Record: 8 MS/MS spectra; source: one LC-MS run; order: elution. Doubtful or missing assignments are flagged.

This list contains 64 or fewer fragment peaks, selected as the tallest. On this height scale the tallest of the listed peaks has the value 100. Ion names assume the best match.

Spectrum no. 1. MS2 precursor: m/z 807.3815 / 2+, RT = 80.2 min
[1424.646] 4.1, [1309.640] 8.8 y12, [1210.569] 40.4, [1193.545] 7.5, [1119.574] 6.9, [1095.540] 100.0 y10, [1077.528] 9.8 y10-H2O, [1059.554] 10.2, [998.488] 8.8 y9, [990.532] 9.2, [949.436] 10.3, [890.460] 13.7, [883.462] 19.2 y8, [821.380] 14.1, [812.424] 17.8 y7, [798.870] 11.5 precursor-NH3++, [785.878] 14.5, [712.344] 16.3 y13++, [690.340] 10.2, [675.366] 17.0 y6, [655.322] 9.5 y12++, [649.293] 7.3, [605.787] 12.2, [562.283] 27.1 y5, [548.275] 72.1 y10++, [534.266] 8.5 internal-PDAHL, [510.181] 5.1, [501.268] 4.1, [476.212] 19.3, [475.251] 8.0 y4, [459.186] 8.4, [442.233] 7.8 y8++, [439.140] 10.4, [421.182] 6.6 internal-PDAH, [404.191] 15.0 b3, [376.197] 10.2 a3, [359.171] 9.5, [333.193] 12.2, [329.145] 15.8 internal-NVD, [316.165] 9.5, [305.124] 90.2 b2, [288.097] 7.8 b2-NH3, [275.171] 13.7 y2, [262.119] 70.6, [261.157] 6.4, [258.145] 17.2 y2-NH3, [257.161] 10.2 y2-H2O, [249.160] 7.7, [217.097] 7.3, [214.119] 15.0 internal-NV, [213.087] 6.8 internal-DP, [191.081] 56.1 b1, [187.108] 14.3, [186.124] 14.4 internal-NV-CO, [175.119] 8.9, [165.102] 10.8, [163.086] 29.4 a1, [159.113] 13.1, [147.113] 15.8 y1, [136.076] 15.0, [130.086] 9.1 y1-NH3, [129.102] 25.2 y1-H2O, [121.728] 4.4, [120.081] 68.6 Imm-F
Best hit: (+43.01)-FNVDPDAHLSAEQK (very likely)

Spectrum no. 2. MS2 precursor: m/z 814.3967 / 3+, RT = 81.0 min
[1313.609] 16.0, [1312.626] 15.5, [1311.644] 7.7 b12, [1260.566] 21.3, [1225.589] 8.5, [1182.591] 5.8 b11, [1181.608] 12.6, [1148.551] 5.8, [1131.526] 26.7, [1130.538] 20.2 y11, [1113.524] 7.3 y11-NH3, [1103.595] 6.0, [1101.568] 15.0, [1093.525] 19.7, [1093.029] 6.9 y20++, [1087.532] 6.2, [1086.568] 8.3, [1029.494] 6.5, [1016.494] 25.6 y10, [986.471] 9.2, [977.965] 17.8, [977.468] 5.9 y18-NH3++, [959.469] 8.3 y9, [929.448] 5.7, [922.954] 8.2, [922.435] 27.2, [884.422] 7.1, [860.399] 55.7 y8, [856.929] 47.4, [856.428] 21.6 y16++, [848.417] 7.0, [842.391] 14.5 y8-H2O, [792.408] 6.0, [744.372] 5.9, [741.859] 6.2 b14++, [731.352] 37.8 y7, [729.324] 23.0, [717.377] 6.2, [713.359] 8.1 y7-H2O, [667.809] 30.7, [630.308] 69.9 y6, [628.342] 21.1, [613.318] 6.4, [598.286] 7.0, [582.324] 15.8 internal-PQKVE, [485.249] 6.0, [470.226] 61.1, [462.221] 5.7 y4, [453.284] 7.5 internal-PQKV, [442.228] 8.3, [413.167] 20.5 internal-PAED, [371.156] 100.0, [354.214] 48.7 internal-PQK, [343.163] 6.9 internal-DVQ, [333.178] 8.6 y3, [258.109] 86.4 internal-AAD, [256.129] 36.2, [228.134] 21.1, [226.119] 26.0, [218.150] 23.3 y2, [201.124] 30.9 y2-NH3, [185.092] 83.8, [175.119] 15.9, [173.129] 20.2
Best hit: (+43.01)-AAADVQMPQKVENGVETPAEDAK (toss-up)

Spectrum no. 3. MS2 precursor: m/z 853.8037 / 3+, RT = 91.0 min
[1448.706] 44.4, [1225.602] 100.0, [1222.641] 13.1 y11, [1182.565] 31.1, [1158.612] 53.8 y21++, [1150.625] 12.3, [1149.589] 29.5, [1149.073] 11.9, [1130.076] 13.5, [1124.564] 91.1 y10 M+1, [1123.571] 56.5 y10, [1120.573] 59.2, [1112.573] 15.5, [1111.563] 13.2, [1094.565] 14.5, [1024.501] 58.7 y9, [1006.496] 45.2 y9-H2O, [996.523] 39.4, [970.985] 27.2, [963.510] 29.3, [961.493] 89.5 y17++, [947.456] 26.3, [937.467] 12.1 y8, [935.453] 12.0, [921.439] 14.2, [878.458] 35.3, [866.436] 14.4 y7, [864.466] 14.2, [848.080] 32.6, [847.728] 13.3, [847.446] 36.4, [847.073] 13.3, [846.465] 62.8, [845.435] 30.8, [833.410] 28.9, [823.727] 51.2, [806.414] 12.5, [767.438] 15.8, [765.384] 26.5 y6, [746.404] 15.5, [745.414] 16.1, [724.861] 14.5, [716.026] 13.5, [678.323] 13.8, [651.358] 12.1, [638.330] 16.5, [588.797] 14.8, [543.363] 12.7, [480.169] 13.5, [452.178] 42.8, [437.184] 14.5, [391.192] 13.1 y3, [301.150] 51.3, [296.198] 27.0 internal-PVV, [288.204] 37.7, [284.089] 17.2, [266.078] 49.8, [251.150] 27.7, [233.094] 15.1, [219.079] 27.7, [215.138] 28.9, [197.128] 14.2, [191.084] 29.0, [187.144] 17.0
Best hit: KIPVVVQNKDDVVVSATNFISER as its M+2 isotope (very likely)

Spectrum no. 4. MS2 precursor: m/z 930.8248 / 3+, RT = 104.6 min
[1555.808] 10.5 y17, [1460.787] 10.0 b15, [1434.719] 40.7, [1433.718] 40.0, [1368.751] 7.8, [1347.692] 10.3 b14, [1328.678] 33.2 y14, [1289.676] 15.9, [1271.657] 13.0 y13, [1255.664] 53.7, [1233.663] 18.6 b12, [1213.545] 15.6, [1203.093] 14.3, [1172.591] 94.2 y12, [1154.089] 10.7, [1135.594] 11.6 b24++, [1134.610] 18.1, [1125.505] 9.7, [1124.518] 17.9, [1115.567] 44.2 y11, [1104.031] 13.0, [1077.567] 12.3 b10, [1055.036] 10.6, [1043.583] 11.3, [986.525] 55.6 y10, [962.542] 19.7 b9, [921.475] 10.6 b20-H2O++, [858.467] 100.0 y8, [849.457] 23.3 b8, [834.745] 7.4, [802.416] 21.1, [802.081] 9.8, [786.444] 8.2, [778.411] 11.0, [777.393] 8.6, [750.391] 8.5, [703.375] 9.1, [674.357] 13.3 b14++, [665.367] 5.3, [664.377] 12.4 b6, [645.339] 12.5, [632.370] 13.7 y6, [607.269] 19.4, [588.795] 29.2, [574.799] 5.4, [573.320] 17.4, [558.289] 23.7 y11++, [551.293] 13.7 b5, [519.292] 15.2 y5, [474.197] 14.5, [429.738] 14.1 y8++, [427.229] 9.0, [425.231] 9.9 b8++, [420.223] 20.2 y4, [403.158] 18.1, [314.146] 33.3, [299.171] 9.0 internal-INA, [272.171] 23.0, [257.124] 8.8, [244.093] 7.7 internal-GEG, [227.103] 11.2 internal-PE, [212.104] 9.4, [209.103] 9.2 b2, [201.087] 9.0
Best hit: AHTQIINAIDGVGGLGVGEGAPEIVTGSR as its M+2 isotope (near certain)

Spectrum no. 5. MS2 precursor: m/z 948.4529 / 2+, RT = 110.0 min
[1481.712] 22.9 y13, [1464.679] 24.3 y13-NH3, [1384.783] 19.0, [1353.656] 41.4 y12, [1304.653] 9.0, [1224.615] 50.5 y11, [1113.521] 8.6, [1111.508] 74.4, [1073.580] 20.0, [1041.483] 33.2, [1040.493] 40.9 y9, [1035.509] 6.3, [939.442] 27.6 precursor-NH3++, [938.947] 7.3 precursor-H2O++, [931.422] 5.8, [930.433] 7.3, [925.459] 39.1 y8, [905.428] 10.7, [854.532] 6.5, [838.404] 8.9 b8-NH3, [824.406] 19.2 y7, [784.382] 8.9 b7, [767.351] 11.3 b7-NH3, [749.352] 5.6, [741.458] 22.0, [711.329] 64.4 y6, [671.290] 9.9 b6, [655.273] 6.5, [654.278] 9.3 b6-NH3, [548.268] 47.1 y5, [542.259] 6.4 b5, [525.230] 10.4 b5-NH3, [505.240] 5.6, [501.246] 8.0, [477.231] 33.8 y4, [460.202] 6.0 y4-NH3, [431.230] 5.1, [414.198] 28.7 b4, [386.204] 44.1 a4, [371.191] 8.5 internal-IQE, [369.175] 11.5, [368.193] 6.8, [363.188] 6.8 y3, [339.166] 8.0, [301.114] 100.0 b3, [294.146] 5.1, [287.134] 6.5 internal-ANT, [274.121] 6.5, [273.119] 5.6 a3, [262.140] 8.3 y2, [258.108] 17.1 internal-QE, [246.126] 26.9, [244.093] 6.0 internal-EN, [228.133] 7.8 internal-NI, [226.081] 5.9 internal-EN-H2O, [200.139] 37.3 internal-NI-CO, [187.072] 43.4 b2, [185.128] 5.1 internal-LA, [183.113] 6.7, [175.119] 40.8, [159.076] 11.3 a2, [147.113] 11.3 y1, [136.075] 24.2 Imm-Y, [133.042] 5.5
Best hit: GENIQELADTIYANTDK as its M+1 isotope (near certain)

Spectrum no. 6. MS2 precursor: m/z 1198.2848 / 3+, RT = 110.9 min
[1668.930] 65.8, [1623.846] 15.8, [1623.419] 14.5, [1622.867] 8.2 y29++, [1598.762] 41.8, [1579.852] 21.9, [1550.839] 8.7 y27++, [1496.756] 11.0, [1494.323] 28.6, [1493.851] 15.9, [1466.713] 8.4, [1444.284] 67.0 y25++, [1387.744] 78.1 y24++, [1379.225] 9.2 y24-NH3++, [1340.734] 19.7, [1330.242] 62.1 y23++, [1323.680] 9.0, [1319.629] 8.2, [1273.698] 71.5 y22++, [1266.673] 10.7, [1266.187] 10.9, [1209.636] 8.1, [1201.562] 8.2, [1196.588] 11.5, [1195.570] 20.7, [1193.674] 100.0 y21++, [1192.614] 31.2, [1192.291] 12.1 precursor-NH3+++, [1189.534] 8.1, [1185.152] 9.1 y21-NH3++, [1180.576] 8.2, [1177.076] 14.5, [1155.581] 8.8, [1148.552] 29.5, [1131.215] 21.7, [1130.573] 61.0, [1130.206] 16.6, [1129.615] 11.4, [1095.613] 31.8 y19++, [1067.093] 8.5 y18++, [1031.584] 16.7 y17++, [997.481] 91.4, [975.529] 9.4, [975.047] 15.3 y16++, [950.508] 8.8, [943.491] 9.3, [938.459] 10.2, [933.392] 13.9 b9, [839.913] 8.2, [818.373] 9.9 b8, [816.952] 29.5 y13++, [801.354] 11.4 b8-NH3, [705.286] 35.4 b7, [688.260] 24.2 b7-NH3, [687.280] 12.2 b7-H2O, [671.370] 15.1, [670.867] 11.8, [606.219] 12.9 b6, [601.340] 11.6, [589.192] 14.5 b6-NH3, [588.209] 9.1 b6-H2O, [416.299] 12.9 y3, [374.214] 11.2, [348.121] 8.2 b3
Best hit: SEMSGNVIDLC(+57.02)PVGALTSKPYAFVARPWELRK as its M+1 isotope (very likely)

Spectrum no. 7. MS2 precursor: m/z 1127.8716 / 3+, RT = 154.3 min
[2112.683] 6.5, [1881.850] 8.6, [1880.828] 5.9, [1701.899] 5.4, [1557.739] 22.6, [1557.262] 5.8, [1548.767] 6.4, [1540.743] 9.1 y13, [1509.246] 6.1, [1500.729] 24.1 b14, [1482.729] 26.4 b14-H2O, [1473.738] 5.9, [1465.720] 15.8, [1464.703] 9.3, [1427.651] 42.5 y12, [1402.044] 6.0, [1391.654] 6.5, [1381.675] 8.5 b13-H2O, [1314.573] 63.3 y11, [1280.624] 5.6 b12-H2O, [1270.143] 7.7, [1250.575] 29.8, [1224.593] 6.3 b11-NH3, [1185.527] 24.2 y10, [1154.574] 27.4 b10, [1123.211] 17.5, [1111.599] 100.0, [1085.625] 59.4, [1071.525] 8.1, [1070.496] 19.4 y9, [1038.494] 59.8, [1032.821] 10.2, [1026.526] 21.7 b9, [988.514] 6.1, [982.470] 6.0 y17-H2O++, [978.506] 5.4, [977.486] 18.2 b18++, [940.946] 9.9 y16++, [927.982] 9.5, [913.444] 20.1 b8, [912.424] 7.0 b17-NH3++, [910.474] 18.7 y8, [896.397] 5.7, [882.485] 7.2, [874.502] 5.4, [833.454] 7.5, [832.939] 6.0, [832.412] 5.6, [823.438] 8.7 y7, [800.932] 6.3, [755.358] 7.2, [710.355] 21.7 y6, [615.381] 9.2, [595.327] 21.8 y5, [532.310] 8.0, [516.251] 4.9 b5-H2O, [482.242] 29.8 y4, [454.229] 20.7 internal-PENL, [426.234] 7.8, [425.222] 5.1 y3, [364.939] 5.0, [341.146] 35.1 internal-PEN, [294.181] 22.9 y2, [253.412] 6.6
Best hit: SALDFLEHLQSGTTPENLIEDC(+57.02)SLDLGMFK as its M+1 isotope (near certain)

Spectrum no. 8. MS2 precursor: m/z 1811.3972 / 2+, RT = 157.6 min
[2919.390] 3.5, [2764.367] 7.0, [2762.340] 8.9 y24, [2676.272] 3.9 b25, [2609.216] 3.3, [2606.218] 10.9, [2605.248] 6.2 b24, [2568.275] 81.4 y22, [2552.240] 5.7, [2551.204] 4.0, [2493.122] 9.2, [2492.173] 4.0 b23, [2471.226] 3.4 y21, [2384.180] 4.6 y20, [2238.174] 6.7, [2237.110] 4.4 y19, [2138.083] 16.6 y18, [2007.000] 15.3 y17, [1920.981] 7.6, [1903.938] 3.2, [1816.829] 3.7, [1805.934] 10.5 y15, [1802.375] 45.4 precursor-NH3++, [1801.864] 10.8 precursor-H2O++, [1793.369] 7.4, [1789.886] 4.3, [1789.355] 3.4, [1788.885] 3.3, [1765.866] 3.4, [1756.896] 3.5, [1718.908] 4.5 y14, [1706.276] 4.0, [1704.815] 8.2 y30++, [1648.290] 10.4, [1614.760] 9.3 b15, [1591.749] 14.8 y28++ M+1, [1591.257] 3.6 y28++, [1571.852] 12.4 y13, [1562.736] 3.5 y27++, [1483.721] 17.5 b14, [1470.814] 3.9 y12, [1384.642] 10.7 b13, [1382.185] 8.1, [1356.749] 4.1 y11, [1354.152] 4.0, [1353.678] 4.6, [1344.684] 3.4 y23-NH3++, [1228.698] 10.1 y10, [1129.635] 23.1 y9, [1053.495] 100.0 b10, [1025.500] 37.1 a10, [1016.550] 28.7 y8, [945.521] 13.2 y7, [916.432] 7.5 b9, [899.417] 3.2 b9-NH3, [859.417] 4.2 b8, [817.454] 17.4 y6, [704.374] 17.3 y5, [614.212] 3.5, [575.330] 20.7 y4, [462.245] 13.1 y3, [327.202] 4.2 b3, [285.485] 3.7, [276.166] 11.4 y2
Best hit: LVNLGC(+57.02)AMGHPSFVMSNSFTNQVLAQIELWTR as its M+1 isotope (near certain)

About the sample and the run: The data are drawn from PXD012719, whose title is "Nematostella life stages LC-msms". The sample material stems from Nematostella vectensis. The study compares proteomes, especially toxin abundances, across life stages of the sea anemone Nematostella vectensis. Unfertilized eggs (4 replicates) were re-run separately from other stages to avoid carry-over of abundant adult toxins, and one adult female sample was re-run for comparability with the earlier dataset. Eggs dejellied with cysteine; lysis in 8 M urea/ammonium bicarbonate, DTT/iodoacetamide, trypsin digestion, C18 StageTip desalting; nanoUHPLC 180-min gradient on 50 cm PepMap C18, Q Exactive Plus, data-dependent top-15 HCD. The peptides result from digestion with trypsin. MS/MS fragmentation: HCD.